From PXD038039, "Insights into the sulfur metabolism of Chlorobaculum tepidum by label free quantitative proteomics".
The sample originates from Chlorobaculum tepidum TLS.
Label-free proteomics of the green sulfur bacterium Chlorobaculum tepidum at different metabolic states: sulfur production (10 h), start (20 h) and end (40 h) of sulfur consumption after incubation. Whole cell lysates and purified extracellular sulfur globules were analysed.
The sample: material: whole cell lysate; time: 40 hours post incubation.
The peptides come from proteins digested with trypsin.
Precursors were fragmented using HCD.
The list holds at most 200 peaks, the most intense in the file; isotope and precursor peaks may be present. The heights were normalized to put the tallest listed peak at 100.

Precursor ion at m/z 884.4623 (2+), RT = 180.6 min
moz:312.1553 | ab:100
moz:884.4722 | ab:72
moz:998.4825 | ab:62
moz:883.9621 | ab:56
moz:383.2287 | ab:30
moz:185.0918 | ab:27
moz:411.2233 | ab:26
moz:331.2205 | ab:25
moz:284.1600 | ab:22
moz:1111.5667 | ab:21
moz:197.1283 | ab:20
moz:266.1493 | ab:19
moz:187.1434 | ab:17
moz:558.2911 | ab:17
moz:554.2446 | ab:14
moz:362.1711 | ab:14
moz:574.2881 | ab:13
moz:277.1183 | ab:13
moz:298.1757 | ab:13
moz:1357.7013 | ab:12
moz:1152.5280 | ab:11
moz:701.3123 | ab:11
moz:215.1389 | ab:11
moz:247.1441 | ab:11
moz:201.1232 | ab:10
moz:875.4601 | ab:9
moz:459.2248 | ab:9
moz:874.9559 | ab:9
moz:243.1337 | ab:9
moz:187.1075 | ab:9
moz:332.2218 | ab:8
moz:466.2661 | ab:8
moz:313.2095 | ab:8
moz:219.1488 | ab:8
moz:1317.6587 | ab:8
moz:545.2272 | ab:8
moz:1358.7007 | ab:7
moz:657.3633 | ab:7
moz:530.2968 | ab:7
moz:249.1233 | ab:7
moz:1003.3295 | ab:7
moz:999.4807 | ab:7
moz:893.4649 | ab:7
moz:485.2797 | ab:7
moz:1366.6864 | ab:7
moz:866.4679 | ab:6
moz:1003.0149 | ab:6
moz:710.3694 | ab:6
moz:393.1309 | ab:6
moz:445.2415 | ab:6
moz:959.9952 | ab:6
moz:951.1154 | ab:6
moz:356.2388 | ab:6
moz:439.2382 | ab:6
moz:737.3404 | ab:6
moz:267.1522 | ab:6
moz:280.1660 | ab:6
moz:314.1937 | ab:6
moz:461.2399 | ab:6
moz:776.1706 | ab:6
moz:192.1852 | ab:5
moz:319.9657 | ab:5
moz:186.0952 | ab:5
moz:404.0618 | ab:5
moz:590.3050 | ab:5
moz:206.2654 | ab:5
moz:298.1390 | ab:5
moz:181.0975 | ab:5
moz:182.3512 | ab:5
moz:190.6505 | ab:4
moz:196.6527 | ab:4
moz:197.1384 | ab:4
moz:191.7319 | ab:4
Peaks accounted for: y4 = 554.24, y5 = 701.31, y8 = 998.48, y9 = 1111.57, y11 = 1357.70, b2 = 197.13, b3 = 312.16, b4 = 411.22, b5 = 558.29, b6 = 657.36, a3 = 284.16, a4 = 383.23, a5 = 530.30, internal IPS-18 = 280.17, internal IPS = 298.18, internal DVF = 362.17, internal PSIF = 445.24, internal VDVF = 461.24, internal PSIFE = 574.29, y8 isotope = 999.48, y11 isotope = 1358.70
Leading candidate: PVDVFVIPSIFEYDK [99%]
Mods: none
Chemical formula: C86H126N16O24
Monoisotopic mass: 1766.9131 Da
Share of listed intensity explained: 44%
Cleavages seen: 8 of 14
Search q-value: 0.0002
Source protein: Chaperone protein HtpG (htpG, Q8KE61)
Measured neutral mass: 1766.910 Da
Cleavage: one end was not made by the enzyme
Stretches of unproven order: P1-V2, P8-I10, E12-K15